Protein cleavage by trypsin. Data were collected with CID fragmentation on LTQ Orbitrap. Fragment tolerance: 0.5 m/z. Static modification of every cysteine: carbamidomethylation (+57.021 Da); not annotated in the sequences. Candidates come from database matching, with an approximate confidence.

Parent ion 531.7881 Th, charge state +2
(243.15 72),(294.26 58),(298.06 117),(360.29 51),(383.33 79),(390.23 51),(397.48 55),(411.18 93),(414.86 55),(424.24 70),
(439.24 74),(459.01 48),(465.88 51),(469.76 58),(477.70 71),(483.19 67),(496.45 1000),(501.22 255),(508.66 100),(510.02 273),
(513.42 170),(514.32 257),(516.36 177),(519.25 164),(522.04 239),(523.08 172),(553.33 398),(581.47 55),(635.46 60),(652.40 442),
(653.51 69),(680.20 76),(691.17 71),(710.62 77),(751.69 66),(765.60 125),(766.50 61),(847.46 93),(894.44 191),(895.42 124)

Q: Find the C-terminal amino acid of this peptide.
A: Lysine, written K.

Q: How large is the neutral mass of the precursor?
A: 1061.562 Da, which is the difference m/z − 1.00728 multiplied by 2.

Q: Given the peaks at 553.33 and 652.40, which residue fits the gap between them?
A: The separation is 99.07, consistent with valine (V) at residue mass 99.07.

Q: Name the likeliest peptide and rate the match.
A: APELVMQFK
How sure: very strong

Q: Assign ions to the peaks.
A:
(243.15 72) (n/a),(294.26 58) (y2),(298.06 117) (b3),(360.29 51) (n/a),(383.33 79) (n/a),(390.23 51) (n/a),(397.48 55) (n/a),(411.18 93) (b4),(414.86 55) (n/a),(424.24 70) (n/a),
(439.24 74) (n/a),(459.01 48) (n/a),(465.88 51) (n/a),(469.76 58) (n/a),(477.70 71) (n/a),(483.19 67) (n/a),(496.45 1000) (y8^2+),(501.22 255) (n/a),(508.66 100) (n/a),(510.02 273) (b5),
(513.42 170) (n/a),(514.32 257) (n/a),(516.36 177) (n/a),(519.25 164) (n/a),(522.04 239) (n/a),(523.08 172) (n/a),(553.33 398) (y4),(581.47 55) (n/a),(635.46 60) (n/a),(652.40 442) (y5),
(653.51 69) (y5 isotope),(680.20 76) (n/a),(691.17 71) (n/a),(710.62 77) (n/a),(751.69 66) (n/a),(765.60 125) (y6),(766.50 61) (y6 isotope),(847.46 93) (n/a),(894.44 191) (y7),(895.42 124) (y7 isotope)

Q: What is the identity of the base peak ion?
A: mz=496.45; ion=y8^2+; description=the last 8 residues (PELVMQFK), charge 2+

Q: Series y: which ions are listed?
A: y2, y4, y5, y6, y7 and y8.